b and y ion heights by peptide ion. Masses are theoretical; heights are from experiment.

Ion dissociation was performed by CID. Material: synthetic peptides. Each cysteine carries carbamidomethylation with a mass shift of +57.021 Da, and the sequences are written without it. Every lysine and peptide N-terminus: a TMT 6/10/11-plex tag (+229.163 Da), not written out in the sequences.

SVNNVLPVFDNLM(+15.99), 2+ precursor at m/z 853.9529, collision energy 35
279.137/2 [y2]
317.202/1 [b1]
393.180/2 [y3]
416.271/4 [b2]
508.207/6 [y4]
530.314/4 [b3]
644.357/22 [b4]
655.276/29 [y5]
743.425/100 [b5]
754.344/3 [y6]
856.509/6 [b6]
964.481/35 [y8]
1052.630/32 [b8]
1063.549/2 [y9]
1177.592/2 [y10]
1199.699/13 [b9]
1291.635/2 [y11]
1314.725/3 [b10]
1428.768/3 [b11]
1541.853/3 [b12]

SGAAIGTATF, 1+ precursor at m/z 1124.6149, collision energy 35
317.202/1 [b1]
374.224/12 [b2]
439.219/1 [y4]
445.261/48 [b3]
496.240/2 [y5]
516.298/99 [b4]
609.324/3 [y6]
629.382/91 [b5]
680.361/4 [y7]
686.403/47 [b6]
751.398/4 [y8]
787.451/71 [b7]
808.420/2 [y9]
858.488/97 [b8]
959.536/100 [b9]

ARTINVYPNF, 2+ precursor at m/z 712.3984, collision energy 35
280.129/4 [y2]
377.182/37 [y3]
393.245/5 [b5++]
442.779/9 [b6++]
457.308/2 [b2]
524.311/42 [b7++]
540.245/14 [y4]
558.356/2 [b3]
572.837/17 [b8++]
629.859/79 [b9++]
639.314/26 [y5]
671.440/6 [b4]
753.357/4 [y6]
785.483/3 [b5]
884.552/23 [b6]
967.488/7 [y8]
1047.615/100 [b7]

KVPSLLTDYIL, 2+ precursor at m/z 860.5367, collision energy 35
492.336/3 [b5++]
548.878/6 [b6++]
587.428/4 [b1]
599.402/5 [b7++]
656.916/86 [b8++]
686.497/5 [b2]
738.447/100 [b9++]
794.989/77 [b10++]
983.665/2 [b5]
1034.577/2 [y9]
1096.749/3 [b6]
1312.824/2 [b8]
1475.887/1 [b9]